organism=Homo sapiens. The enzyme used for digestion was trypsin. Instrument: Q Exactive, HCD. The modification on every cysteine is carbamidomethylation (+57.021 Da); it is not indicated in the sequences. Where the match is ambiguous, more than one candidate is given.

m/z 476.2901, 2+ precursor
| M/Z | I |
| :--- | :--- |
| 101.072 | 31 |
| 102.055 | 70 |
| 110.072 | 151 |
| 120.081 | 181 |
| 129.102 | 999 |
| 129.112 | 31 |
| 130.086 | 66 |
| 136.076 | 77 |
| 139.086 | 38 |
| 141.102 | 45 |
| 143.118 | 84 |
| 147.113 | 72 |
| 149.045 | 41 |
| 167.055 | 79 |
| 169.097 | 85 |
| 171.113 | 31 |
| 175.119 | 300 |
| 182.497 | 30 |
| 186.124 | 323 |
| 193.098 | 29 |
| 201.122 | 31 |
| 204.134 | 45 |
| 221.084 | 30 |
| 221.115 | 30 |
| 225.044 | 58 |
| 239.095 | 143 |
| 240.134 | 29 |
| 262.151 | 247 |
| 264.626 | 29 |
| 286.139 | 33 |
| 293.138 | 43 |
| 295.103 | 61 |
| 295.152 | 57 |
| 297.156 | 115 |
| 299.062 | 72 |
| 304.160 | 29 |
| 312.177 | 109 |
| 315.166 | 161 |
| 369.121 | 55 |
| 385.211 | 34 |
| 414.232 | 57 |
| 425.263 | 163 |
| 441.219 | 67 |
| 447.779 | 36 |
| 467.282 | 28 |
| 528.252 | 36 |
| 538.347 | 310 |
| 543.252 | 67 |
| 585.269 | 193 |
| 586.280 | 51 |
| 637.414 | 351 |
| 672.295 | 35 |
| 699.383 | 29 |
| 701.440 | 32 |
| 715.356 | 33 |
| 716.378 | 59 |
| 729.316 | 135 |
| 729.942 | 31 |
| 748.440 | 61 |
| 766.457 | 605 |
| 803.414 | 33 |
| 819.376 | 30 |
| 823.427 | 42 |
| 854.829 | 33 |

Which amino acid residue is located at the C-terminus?
R, arginine.

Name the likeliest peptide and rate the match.
GKEVIIHR
Assignment confidence: 0.99

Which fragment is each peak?
- y1, 175.119
- y2, 312.177
- y3, 425.263
- y4, 538.347
- y5, 637.414
- y6, 766.457
- y7^2, 447.779
- b2, 186.124
- b3, 315.166
- b4, 414.232
- y2-NH3, 295.152
- y6-H2O, 748.440
- b2-NH3, 169.097
- b3-H2O, 297.156
- prec-H2O^2, 467.282
- E immonium, 102.055
- H immonium, 110.072
- R immonium, 129.112

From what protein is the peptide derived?
Selenoprotein N (SELENON, Q9NZV5), residues 247 to 254.

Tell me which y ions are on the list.
y1, y2, y3, y4, y5, y6 and y7.

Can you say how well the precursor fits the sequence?
-0.5 ppm, based on a calculated m/z of 476.2904.

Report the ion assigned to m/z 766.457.
m/z 766.457 is identified as y6, representing the last 6 residues (EVIIHR), charge 1+.